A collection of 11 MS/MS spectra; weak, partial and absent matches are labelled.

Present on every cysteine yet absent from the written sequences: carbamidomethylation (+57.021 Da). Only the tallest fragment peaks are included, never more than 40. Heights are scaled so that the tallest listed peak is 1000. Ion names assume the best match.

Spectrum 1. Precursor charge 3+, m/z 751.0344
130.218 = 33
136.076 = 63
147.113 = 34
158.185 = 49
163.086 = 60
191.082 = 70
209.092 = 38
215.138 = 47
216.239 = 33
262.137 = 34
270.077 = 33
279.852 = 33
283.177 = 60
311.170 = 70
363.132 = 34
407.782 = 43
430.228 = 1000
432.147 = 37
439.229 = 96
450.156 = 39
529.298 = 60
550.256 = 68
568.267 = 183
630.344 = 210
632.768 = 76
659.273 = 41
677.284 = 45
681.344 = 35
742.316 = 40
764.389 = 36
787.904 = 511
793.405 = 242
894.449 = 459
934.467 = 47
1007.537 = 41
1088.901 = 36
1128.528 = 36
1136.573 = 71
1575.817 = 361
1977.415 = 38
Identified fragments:
147.113 → y1 +K
262.137 → y2 +D
430.228 → y4 +PA
529.298 → y5 +V
630.344 → y6 +T
793.405 → y7 +Y
894.449 → y8 +T
1007.537 → y9 +I
1136.573 → y10 +E
787.904 → y15 2+
363.132 → b3 +GDW[Trp->Kynurenin]
450.156 → b4 +S
677.284 → b7 +VGA
432.147 → b4-H2O
659.273 → b7-H2O
215.138 → IT internal
311.170 → PGGV internal
439.229 → PGGVQ internal
568.267 → PGGVQE internal
136.076 → imm(Y)
Best candidate: GDW[Trp->Kynurenin]SVGAPGGVQEITYTVPADK, 0.85

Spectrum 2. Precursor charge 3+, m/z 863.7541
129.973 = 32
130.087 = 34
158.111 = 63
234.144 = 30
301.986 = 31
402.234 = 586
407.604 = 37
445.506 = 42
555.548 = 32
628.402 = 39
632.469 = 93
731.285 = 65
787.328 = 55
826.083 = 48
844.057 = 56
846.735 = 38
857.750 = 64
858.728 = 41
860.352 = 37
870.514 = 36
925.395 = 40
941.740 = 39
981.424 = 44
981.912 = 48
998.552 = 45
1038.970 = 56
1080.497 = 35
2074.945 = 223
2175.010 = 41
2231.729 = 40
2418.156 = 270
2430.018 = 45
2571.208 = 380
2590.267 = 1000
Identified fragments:
234.144 → y2 +SK
402.234 → y4 +PA
628.402 → y6 +LI
870.514 → y8 +EI
2418.156 → y22
981.424 → b18 2+
2074.945 → b19 +L
130.087 → y1-NH3
731.285 → b14-NH3 2+
787.328 → b15-H2O 2+
857.750 → p-H2O 3+
Best candidate: NGPGFHNDIDSNSTIQEILIPASK with a sodium ion in place of a proton (+21.982 Da) (unlocalised), 0.40

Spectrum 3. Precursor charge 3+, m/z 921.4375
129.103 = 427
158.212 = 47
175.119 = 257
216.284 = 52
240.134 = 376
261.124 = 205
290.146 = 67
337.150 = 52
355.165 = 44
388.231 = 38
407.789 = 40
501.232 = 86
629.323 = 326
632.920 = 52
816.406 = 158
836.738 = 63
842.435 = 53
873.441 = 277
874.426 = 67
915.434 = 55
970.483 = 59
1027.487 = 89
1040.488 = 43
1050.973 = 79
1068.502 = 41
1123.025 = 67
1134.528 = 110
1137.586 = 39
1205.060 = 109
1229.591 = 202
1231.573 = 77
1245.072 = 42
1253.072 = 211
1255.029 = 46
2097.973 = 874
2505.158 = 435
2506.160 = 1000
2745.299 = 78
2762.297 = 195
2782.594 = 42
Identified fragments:
175.119 → y1 +R
290.146 → y2 +D
629.323 → y5 +PLE
842.435 → y7 +NV
970.483 → y8 +Q
2097.973 → y17
1123.025 → y18 2+ +F
2505.158 → y20 +PY
1253.072 → y20 2+
1040.488 → y17-H2O 2+
240.134 → b2-H2O
501.232 → b4-NH3
915.434 → p-H2O 3+
2762.297 → p
261.124 → PY internal
2506.160 → y20 isotope
Best candidate: EKPYFPIPEEYTFIQNVPLEDR, carrying a calcium ion in place of two protons (+37.947 Da) at an undetermined site, 0.40

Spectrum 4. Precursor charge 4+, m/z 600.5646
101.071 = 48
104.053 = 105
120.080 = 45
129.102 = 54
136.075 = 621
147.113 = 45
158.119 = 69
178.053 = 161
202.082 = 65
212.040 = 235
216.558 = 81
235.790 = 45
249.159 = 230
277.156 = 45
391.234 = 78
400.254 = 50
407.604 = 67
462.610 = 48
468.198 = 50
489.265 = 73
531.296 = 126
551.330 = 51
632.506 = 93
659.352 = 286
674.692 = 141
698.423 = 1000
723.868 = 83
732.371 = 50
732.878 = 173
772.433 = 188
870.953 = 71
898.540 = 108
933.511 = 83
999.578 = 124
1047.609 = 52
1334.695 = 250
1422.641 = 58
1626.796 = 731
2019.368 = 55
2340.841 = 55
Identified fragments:
147.113 → y1 +K
1334.695 → y11
732.371 → y12 2+ +E
1626.796 → y13 +Y
400.254 → b4
531.296 → b5 +M
659.352 → b6 +Q
772.433 → b7 +L
129.102 → y1-H2O
249.159 → LY-CO internal
277.156 → LY internal
101.071 → imm(Q)
104.053 → imm(M)
136.075 → imm(Y)
732.878 → y12 2+ isotope
Best candidate: KVTAMQLYECQLIDKTTLDK picked at isotope +1, 0.90

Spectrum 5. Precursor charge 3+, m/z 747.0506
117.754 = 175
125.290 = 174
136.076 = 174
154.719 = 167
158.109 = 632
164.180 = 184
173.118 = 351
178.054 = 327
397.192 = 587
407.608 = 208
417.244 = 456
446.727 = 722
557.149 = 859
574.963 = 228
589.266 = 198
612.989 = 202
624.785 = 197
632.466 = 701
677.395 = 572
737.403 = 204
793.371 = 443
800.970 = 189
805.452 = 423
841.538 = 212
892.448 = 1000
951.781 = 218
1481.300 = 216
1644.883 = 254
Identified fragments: no assignments
Best candidate: no confident match

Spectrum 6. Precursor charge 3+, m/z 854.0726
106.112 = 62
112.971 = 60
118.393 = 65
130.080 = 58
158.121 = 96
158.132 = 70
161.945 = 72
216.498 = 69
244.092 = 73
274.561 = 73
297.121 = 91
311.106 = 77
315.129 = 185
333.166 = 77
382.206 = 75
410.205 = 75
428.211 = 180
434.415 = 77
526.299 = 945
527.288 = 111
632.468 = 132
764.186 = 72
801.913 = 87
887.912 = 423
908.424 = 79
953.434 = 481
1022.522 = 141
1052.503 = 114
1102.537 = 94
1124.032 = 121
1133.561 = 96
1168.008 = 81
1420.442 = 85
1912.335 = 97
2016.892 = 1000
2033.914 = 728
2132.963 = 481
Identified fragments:
887.912 → y17 2+
953.434 → y18 2+ +M
2033.914 → y19 +Q
2132.963 → y20 +V
244.092 → b2 +EN
315.129 → b3 +A
428.211 → b4 +L
2016.892 → y19-NH3
297.121 → b3-H2O
410.205 → b4-H2O
Best candidate: ENALVQMADGN[Ammonia-loss]QAQLAMSHLNGHK, 0.15; or ENALVQMADGNQAQLAMSHLN[Ammonia-loss]GHK, 0.10
Too few site-determining ions to place the modification firmly.

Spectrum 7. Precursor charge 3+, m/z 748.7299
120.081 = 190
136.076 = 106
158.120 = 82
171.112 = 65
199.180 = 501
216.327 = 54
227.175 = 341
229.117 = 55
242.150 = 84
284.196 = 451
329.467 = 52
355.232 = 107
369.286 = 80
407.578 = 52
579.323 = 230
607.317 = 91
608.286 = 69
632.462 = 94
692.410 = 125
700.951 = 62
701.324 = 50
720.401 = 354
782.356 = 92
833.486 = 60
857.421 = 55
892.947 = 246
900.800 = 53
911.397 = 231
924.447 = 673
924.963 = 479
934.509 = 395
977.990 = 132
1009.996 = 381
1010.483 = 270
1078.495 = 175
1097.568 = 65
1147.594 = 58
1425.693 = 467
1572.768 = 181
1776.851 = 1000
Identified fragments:
1078.495 → y9
608.286 → y10 2+ +H
1425.693 → y12 +PL
1572.768 → y13 +F
1776.851 → y15 +GF
924.447 → y16 2+ +A
227.175 → b2 +LL
284.196 → b3 +G
199.180 → a2
171.112 → LG internal
242.150 → GLA internal
355.232 → LGLA internal
120.081 → imm(F)
Best candidate: LLGLAGFFPLHPMM[Oxidation]ITNAER, 0.25; or LLGLAGFFPLHPM[Oxidation]MITNAER, 0.15
Too few site-determining ions to place the modification firmly.

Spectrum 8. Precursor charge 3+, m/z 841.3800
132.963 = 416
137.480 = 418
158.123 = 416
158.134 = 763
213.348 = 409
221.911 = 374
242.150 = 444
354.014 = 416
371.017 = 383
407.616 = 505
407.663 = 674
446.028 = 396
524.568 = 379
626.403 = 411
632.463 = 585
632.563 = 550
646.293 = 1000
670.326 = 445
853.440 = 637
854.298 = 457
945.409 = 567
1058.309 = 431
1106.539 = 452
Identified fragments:
670.326 → y11 2+
242.150 → b3 +GAI
646.293 → b6 +FCP
Best candidate: GAIFCPPCYDVRYAPSCAKCK picked at isotope +2, 0.40

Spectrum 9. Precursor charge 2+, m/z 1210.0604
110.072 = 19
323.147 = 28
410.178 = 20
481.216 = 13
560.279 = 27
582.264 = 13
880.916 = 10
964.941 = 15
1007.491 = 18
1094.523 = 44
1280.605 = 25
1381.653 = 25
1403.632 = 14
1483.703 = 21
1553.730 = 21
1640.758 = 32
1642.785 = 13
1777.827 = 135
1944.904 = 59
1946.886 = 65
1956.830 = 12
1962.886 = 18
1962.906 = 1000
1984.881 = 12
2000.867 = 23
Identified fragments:
323.147 → b3 +NAH
410.178 → b4 +S
481.216 → b5 +A
582.264 → b6 +T
1403.632 → b13
1944.904 → b19
110.072 → imm(H)
Best candidate: NAHSATTWSGQYVGGAEARINTQ, 0.85

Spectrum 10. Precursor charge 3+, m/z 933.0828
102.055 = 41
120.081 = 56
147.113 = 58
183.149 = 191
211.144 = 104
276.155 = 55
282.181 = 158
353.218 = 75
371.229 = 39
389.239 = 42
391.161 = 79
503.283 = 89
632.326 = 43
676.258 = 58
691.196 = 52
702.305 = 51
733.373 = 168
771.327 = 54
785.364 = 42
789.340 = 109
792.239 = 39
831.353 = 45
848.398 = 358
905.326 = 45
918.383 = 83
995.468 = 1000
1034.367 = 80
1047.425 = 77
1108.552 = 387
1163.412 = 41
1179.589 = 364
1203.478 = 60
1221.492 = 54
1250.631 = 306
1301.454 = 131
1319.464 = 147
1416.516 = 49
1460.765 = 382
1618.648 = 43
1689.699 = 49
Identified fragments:
147.113 → y1 +K
276.155 → y2 +E
389.239 → y3 +L
503.283 → y4 +N
632.326 → y5 +E
733.373 → y6 +T
848.398 → y7 +D
995.468 → y8 +F
1108.552 → y9 +I
1179.589 → y10 +A
1250.631 → y11 +A
1460.765 → y13 +PI
691.196 → b6
792.239 → b7 +T
905.326 → b8 +L
1034.367 → b9 +E
1163.412 → b10 +E
1618.648 → b15
1689.699 → b16 +A
371.229 → y3-H2O
391.161 → b4-H3PO4
1319.464 → b12-H2O
1416.516 → b13-H2O
183.149 → PI-CO internal
211.144 → PI internal
282.181 → PIA internal
353.218 → PIAA internal
102.055 → imm(E)
120.081 → imm(F)
Best candidate: SS[Phospho]SFSDTLEESSPIAAIFDTENLEK, 0.30; or SSS[Phospho]FSDTLEESSPIAAIFDTENLEK, 0.25; or S[Phospho]SSFSDTLEESSPIAAIFDTENLEK, 0.20; or SSSFS[Phospho]DTLEESSPIAAIFDTENLEK, 0.20
Too few site-determining ions to place the modification firmly.

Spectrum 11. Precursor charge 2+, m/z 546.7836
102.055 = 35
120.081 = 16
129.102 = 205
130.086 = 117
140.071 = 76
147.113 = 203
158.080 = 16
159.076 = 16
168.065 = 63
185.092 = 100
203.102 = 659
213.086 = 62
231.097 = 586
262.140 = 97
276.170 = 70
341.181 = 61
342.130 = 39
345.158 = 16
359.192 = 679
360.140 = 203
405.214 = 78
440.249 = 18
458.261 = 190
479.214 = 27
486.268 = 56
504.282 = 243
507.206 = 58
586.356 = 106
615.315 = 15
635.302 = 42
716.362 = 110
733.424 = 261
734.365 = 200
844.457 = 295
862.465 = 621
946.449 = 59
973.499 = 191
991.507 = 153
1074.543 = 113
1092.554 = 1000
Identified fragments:
147.113 → y1 +K
262.140 → y2 +D
359.192 → y3 +P
458.261 → y4 +V
586.356 → y5 +K
733.424 → y6 +F
862.465 → y7 +E
991.507 → y8 +E
231.097 → b2 +TE
360.140 → b3 +E
507.206 → b4 +F
635.302 → b5 +K
734.365 → b6 +V
946.449 → b8 +PD
129.102 → y1-H2O
130.086 → y1-NH3
341.181 → y3-H2O
440.249 → y4-H2O
844.457 → y7-H2O
973.499 → y8-H2O
213.086 → b2-H2O
342.130 → b3-H2O
716.362 → b6-H2O
203.102 → a2
479.214 → a4
1092.554 → p
276.170 → FK internal
405.214 → EFK internal
504.282 → EFKV internal
102.055 → imm(E)
120.081 → imm(F)
Best candidate: TEEFKVPDK, 0.99

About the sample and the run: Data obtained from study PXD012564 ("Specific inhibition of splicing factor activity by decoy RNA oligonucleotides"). This sample is of Homo sapiens origin. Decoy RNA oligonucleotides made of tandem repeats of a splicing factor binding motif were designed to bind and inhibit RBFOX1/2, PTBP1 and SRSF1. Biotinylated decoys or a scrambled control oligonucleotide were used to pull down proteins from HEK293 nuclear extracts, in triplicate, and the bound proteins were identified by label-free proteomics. Digested with trypsin. The measurements were made on Q Exactive. Fragment peaks have been charge-reduced to 1+ wherever their charge could be determined.